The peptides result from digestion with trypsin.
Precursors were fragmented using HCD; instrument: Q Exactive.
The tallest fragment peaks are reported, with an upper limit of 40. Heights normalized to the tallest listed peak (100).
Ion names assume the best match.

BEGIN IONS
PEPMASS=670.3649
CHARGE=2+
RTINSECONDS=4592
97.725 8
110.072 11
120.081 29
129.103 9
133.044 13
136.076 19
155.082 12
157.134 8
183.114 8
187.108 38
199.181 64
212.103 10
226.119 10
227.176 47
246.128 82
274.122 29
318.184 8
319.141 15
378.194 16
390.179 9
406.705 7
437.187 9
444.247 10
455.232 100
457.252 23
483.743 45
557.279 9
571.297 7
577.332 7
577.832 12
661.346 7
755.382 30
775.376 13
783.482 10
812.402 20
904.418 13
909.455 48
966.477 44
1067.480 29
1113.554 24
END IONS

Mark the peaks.
y4	457.252
y5	571.297
y7	755.382
y7^2+	378.194
y8	812.402
y8^2+	406.705
y9	909.455
y9^2+	455.232
y10	966.477
y10^2+	483.743
y11	1113.554
y11^2+	557.279
b2	227.176
a2	199.181
int GP	155.082
int NP	212.103
int LFG	318.184
F immonium	120.081

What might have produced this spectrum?
LLFGPGPSNPNAR, 99%

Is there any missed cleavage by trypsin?
No.

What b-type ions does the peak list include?
b2.

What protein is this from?
Alanine--glyoxylate aminotransferase (NEMVEDRAFT_v1g112567, A7SBV0), residues 23 to 35.